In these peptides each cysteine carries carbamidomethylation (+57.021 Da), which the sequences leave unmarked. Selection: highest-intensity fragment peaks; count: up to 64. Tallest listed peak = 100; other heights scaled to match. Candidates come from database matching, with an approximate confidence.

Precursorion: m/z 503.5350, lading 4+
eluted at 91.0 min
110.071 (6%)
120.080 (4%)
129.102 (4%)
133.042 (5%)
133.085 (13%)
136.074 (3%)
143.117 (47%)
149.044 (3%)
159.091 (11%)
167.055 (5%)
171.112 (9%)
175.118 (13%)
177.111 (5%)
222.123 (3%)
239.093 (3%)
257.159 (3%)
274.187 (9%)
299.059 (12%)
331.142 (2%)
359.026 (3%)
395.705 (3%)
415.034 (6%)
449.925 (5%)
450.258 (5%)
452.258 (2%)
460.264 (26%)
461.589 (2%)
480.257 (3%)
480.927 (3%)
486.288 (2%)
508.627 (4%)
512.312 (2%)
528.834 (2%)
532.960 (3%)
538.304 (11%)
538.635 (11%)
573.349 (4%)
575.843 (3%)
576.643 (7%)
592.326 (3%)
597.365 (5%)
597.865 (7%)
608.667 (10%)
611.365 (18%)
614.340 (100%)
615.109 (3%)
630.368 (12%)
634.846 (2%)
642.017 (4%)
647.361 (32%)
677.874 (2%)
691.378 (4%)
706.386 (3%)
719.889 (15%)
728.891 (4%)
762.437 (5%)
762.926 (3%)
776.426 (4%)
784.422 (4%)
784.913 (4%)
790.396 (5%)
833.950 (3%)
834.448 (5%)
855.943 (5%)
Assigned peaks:
175.12: y1+ +R
274.19: y2+ +V
460.26: y3+ +W
573.35: y4+ +L
630.37: y5+ +G
790.40: y6+ +C
395.71: y6++
728.89: y11++
538.30: y12+++ +R
576.64: y13+++ +D
614.34: y14+++ +I
647.36: y15+++ +V
171.11: b2+ +AV
486.29: b8++
611.37: b10++ +LH
691.38: b11++ +C
719.89: b12++ +G
480.26: b12+++
776.43: b13++ +L
257.16: y2-NH3+
222.12: y3-NH3++
855.94: y13-NH3++
143.12: a2+
331.14: CGL internal
110.07: immonium H
120.08: immonium F
133.04: immonium C(cam)
159.09: immonium W
538.64: y12+++ iso1
Call: AVIDRFLRLHCGLWVR
Confidence: 0.99
Runners-up: none
Modified residues: only the fixed ones
Chemical formula: C92H147N29O20S
Calculated mass: 2010.1098 Da
Precursor mass error: +0.5 ppm
Intensity explained: 71%
Protein match: Large ribosomal subunit protein bL35m (MRPL35, Q9NZE8)
Protein's organism: Homo sapiens
Order not fixed by the main ion series: F6-R8, L9-H10

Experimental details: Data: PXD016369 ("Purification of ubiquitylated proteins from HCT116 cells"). The biological material was derived from Homo sapiens. Experimental condition: strain: HCT116; material: cells; health: colon carcinoma; treatment: untreated; dose: 0 M; time: 0 min; extract: di-Gly peptide enrichment of TUBE-captured ubiquitylated proteins. The enzyme used for digestion was trypsin. Measured on Q Exactive.